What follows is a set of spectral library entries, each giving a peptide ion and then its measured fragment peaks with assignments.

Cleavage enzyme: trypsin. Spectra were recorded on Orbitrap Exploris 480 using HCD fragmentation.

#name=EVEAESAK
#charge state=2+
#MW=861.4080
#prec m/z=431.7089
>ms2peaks
110.071(7.6)
129.101(28.3) y1-H2O
130.049(4.4)
130.086(13.7) y1-NH3
136.075(3.8)
138.091(5.1)
147.112(28.4) y1
155.081(13.7)
155.117(3.9)
156.101(3.3)
171.075(1.9)
173.091(9.4) EA-CO internal
175.118(9.2)
183.080(10.6)
183.112(100.0)
189.086(2.0) ES-CO internal
199.070(4.4) ES-H2O internal
200.139(3.2) y2-H2O
201.087(12.4) EA internal
201.122(47.3) a2
203.121(2.5)
211.106(18.3) b2-H2O
213.087(2.2)
217.081(2.5) ES internal
218.149(16.8) y2
229.117(5.0) b2
240.133(1.8)
252.106(2.6)
260.196(3.5)
270.108(5.5) AES-H2O internal
284.123(2.1)
288.118(3.9) AES internal
303.212(1.9)
305.180(37.7) y3
312.117(3.8) EAE-H2O internal
312.157(1.9)
330.127(2.3) EAE internal
330.662(3.8)
331.164(10.1)
340.149(10.7) b3-H2O
341.146(5.3)
344.677(2.0)
365.180(1.7)
381.138(5.3)
397.177(2.4)
399.146(6.2)
414.205(2.3)
414.267(2.9)
416.212(12.7) y4-H2O
434.222(17.1) y4
448.233(2.4)
449.240(3.3)
452.176(2.9)
466.736(1.7)
487.246(1.6) y5-H2O
505.259(37.9) y5
515.227(1.9)
563.262(3.2)
564.268(5.6)
598.279(2.6)
616.290(29.4) y6-H2O
634.300(42.6) y6
661.321(7.1)
733.367(3.1) y7
//
ID confidence: secure

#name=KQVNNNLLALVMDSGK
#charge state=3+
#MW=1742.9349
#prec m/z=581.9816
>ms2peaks
110.071(12.7)
120.081(37.3) b2-H2O²⁺
129.102(68.9) y1-H2O
130.086(12.9) y1-NH3
136.075(67.7)
147.113(35.4) y1
151.226(11.3)
157.134(40.1) LA-CO internal
167.645(11.4)
173.127(50.6)
175.119(28.1)
183.149(18.0)
185.128(25.5) LA internal
185.165(29.4) LV-CO internal
201.124(39.1)
204.134(30.0) y2
213.161(12.6) LV internal
221.129(11.8)
229.093(13.3) NN internal
246.128(25.3)
247.073(9.8) MD internal
272.170(20.0)
284.196(18.2) ALV internal
291.166(93.0) y3
298.213(16.1) LLA internal
310.143(11.6) y6-NH3²⁺
327.171(30.8)
335.687(15.1)
341.169(16.5) b6-NH3²⁺
346.135(15.6)
349.683(48.5) b6²⁺
383.713(17.2)
389.471(10.8)
406.185(52.8)
537.232(84.3) y5
539.234(11.8)
550.275(13.0)
584.318(30.0) b5
606.828(13.2)
617.296(15.7)
630.335(14.1)
636.297(80.5) y6
681.336(44.3) b6-NH3
682.324(26.4)
687.882(14.7)
688.377(27.0)
698.355(100.0) b6
700.348(23.8)
701.368(16.9)
718.353(20.2)
736.403(44.8)
737.395(17.0)
749.383(57.2) y7
751.404(29.2)
777.385(13.2)
794.425(34.0) b7-NH3
799.394(13.9)
811.442(80.5) b7
820.423(100.0) y8
828.471(13.8)
924.510(17.2) b8
933.506(31.3) y9
995.559(19.8) b9
1029.579(15.2) y10-NH3
//
ID confidence: secure

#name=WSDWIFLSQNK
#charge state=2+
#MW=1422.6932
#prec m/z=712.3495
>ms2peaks
120.080(34.4) immonium F
129.102(24.0) y1-H2O
130.065(28.7)
130.086(4.9) y1-NH3
132.081(11.3)
133.060(20.4)
136.075(21.8)
143.117(4.7)
147.112(7.3) y1
156.080(6.3)
159.091(100.0) immonium W
170.060(12.7)
171.112(5.0)
175.119(7.8)
187.070(6.0)
201.102(4.0)
201.123(4.1) LS internal
204.098(5.4)
216.097(8.0) SQ internal
226.118(8.0)
228.111(4.0)
233.165(5.9)
235.143(6.6)
244.129(6.7) y2-NH3
245.129(4.4)
246.123(5.4) a2
257.092(8.3)
261.156(27.6) y2
272.175(4.3)
274.117(14.2) b2
300.167(5.3)
302.110(8.9) DW internal
323.208(4.3)
339.164(3.9)
354.107(7.7)
371.134(9.8) b3-H2O
371.202(6.9) y3-H2O
372.119(13.6)
372.188(8.9) y3-NH3
389.145(23.3) b3
389.212(5.9) y3
415.198(7.1) DWI internal
476.245(36.0) y4
502.226(6.8) SDWI internal
530.200(15.5)
547.226(7.9)
558.198(4.9)
566.366(5.3)
589.328(20.0) y5
611.325(5.4)
649.291(4.2)
719.370(5.4) y6-NH3
736.397(42.9) y6
742.361(7.4)
809.360(6.2)
809.851(5.2)
849.482(20.2) y7
870.421(4.8)
1017.498(4.5)
1018.500(6.1)
1032.478(4.4)
1035.551(6.6) y8
1150.591(7.1) y9
1237.625(10.4) y10
//
ID confidence: secure

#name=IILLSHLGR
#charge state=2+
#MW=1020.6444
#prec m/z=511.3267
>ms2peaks
110.071(3.5) immonium H
112.086(1.1) immonium R-NH3
120.080(2.1)
129.102(4.2)
130.085(1.5)
147.112(2.5)
155.080(1.2)
157.132(1.8)
158.092(1.2) y1-NH3
175.118(6.3) y1
183.148(1.3)
185.127(1.7)
185.164(1.0)
199.179(85.6) a2
201.122(1.9) LS internal
225.097(3.3) SH internal
227.174(60.3) b2
232.139(6.5) y2
241.644(5.3) y4²⁺
251.149(2.3) HL internal
285.159(9.8) y5²⁺
295.237(1.5)
314.204(1.4) LLS internal
328.195(1.1) y3-NH3
332.695(1.4) y6-H2O²⁺
337.222(3.3)
338.179(4.6) LSH internal
340.258(11.0) b3
341.702(10.0) y6²⁺
345.223(7.6) y3
357.249(2.4)
365.216(1.9)
383.230(1.1)
389.237(2.4) y7-H2O²⁺
398.243(18.5) y7²⁺
414.268(2.0)
423.268(1.5)
451.265(2.9) LLSH internal
454.786(5.8) y8²⁺
465.253(1.7) y4-NH3
482.281(12.5) y4
483.275(1.7)
483.340(2.1)
536.357(1.4)
551.301(1.8) y5-H2O
552.288(2.3) y5-NH3
564.348(3.6)
567.269(1.2)
569.312(55.3) y5
622.370(1.2)
664.389(2.3) y6-H2O
665.368(2.4) y6-NH3
682.395(54.1) y6
735.447(1.5)
739.310(3.3)
777.471(3.4) y7-H2O
778.457(4.8) y7-NH3
795.479(100.0) y7
796.677(1.0)
838.388(1.8)
908.562(11.9) y8
//
ID confidence: secure

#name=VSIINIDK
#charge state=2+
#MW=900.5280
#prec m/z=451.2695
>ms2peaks
111.092(4.4)
114.091(5.9)
120.081(3.2)
129.102(14.8) y1-H2O
130.086(6.5) y1-NH3
141.102(5.7)
147.112(18.5) y1
159.112(74.2) a2
162.858(2.0)
164.218(2.0)
169.097(4.0) b2-H2O
170.548(2.7)
173.128(27.7) SI-CO internal
175.119(2.7)
187.107(44.3) b2
199.180(17.5) II-CO internal
200.138(17.4) IN-CO internal
201.122(24.8) SI internal
211.108(4.2)
226.118(4.0)
227.175(11.2) II internal
228.133(54.3) IN internal
244.128(5.6) y2-H2O
244.162(2.0)
262.139(54.7) y2
262.172(3.9)
269.184(2.4)
282.180(13.8) b3-H2O
296.198(6.3) SII-H2O internal
314.207(9.6) SII internal
324.191(2.8)
341.217(42.3) IIN internal
343.160(10.8) NID internal
357.210(3.9) y3-H2O
369.212(2.9)
375.222(32.2) y3
383.225(3.4)
385.208(2.4)
410.237(7.6)
426.305(3.4)
428.250(25.5) SIIN internal
439.222(3.2)
454.226(3.1)
454.300(4.6) IINI internal
456.244(12.1) INID internal
472.238(14.9) y4-NH3
489.265(73.5) y4
500.234(4.2)
513.340(4.1)
524.304(3.6)
541.331(9.0)
569.325(3.9)
585.326(6.0) y5-NH3
602.348(81.4) y5
656.366(3.6)
715.432(56.6) y6
752.010(2.2)
784.456(6.0) y7-H2O
785.448(5.1)
802.464(100.0) y7
804.459(3.1)
812.440(3.2)
//
ID confidence: secure